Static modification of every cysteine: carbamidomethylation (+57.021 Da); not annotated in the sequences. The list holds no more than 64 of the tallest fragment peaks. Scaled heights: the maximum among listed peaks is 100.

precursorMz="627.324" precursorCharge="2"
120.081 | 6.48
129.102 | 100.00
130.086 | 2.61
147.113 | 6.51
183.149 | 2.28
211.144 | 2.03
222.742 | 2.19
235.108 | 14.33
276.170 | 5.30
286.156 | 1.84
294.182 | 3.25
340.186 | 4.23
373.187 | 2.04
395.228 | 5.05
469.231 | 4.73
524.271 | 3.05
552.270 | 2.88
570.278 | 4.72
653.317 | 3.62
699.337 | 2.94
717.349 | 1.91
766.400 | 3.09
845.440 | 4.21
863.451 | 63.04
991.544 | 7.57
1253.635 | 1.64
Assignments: 147.113 y1+ | 294.182 y2+ | 395.228 y3+ | 524.271 y4+ | 653.317 y5+ | 766.400 y6+ | 863.451 y7+ | 991.544 y8+ | 129.102 y1-H2O+ | 130.086 y1-NH3+ | 276.170 y2-H2O+ | 845.440 y7-H2O+ | 373.187 b3-H2O+ | 235.108 a2+ | 1253.635 precursor+ | 183.149 int PL-CO | 211.144 int PL | 340.186 int PLE | 469.231 int PLEE | 570.278 int PLEET | 717.349 int PLEETF | 120.081 imm(F)
Possible identities: {"DFKPLEETFK": "99%"}
Mods: none | Matched intensity: 96%

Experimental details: Sample species: Verticillium dahliae JR2. Recorded for this sample: strain: JR2; material: mycelium; medium: simulated xylem medium; time: 2 days; extract: GFP pull-down eluate. Peptides were produced with trypsin as the protease. Data acquired on Q Exactive HF. Fragment peaks have been charge-reduced to 1+ wherever their charge could be determined.